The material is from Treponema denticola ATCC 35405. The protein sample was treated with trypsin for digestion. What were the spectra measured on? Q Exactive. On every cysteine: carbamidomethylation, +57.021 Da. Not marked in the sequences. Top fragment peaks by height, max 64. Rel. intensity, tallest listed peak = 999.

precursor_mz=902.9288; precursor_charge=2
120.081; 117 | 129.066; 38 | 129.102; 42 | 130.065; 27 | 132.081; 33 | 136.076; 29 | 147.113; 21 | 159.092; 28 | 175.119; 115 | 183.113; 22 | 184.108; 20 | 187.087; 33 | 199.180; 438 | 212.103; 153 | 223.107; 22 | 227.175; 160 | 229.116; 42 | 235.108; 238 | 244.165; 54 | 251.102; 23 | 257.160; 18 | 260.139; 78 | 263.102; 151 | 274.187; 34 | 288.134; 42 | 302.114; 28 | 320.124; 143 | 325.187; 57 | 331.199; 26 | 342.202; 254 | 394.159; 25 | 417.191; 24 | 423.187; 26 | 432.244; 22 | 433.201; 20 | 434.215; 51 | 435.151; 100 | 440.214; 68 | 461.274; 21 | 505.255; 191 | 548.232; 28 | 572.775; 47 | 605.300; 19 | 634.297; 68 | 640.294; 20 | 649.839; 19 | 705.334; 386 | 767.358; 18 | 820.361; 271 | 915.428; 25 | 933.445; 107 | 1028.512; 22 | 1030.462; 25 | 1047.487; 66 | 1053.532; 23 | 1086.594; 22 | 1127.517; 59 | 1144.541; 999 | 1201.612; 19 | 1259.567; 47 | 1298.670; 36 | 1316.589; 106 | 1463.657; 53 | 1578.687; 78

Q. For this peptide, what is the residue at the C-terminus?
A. Arginine, R.

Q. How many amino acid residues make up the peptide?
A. Number of residues: 16.

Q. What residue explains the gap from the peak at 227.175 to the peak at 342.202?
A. Here the gap is 115.027, a match for aspartate (D) with its residue mass of 115.027.

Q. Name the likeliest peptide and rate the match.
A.
#1 IIDFGDPNIDAEACVR [confident, 99%]

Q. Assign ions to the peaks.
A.
175.119	y1 +R
274.187	y2 +V
434.215	y3 +C
505.255	y4 +A
634.297	y5 +E
705.334	y6 +A
820.361	y7 +D
933.445	y8 +I
1047.487	y9 +N
1144.541	y10 +P
572.775	y10++
1259.567	y11 +D
1316.589	y12 +G
1463.657	y13 +F
1578.687	y14 +D
227.175	b2 +II
342.202	b3 +D
257.160	y2-NH3
417.191	y3-NH3
915.428	y8-H2O
1030.462	y9-NH3
1127.517	y10-NH3
199.180	a2
184.108	PN-CO internal
212.103	PN internal
229.116	ID internal
235.108	DF-CO internal
263.102	DF internal
320.124	DFG internal
325.187	PNI internal
435.151	DFGD internal
440.214	DPNI internal
640.294	PNIDAE internal
120.081	Imm-F